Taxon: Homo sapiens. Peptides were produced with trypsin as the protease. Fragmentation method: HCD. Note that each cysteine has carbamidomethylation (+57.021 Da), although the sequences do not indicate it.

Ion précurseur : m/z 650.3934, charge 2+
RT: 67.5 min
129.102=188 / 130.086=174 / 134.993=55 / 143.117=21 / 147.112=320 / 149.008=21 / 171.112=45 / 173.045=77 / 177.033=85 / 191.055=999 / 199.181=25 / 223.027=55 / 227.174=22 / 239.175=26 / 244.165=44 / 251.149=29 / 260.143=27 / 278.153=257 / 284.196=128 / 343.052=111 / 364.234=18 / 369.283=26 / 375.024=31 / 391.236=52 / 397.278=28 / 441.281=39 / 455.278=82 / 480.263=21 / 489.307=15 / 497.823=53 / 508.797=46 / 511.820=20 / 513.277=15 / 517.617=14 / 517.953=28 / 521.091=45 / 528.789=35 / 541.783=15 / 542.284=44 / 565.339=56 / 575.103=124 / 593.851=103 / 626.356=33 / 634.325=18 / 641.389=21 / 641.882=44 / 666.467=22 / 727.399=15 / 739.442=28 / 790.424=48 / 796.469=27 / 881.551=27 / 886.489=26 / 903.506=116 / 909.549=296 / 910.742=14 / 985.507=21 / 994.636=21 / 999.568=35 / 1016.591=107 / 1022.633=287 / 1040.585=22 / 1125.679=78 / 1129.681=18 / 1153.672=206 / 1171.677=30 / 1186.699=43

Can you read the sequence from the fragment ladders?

The precursor appears at m/z 650.3934 with charge 2+; its neutral mass is 1298.772 Da.

The y-ion series, read from the C-terminus, with a start of 19.018 (water plus a proton):
y1 147.112: +128.094 = K
y2 278.153: +131.041 = M
y3 391.236: +113.083 = L/I
y5 634.325: +243.089 = a gap that could be D + Q, or E + N, or G + W
y6 790.424: +156.099 = R
y7 903.506: +113.082 = L/I
y8 1016.591: +113.085 = L/I
y9 1129.681: +113.090 = L/I
y10 1186.699: +57.018 = G
Delta (MH+ - last y): 113.08 = L/I

b ions read from the N-terminal end; the starting point is a proton (1.007):
b2 171.112: +170.105 = a gap that could be A + V, or G + L/I
b3 284.196: +113.084 = L/I
b4 397.278: +113.082 = L/I
b6 666.467: +269.189 = a gap that could be L/I + R
b8 909.549: +243.082 = a gap that could be D + Q, or E + N, or G + W
b9 1022.633: +113.084 = L/I
b10 1153.672: +131.039 = M
Step from the final b ion to the whole peptide (MH+ - H2O): 128.10 = K

So far the sequence reads LGLLLR<243.082>LMK, with masses in place of the unread parts. Leu and Ile weigh the same, so both are written L.

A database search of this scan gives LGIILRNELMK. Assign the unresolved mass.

The gap of 243.082 is NE, calculated 243.086.
The whole peptide comes to 1298.774 Da, against 1298.772 measured.

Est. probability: 99%
Explained peaks: 129.102 (y1-H2O+), 130.086 (y1-NH3+), 143.117 (a2+), 147.112 (y1+), 171.112 (b2+), 199.181 (int. II-CO), 227.174 (int. II), 260.143 (y2-H2O+), 278.153 (y2+), 284.196 (b3+), 369.283 (a4+), 391.236 (y3+), 397.278 (b4+), 455.278 (b8++), 508.797 (y8++), 511.820 (b9++), 513.277 (int. LRNE), 565.339 (y9++), 593.851 (y10++), 634.325 (y5+), 641.389 (precursor-H2O++), 641.882 (precursor-NH3++), 666.467 (b6+), 790.424 (y6+), 881.551 (a8+), 903.506 (y7+), 909.549 (b8+), 994.636 (a9+), 999.568 (y8-NH3+), 1016.591 (y8+), 1022.633 (b9+), 1125.679 (a10+), 1129.681 (y9+), 1153.672 (b10+), 1186.699 (y10+)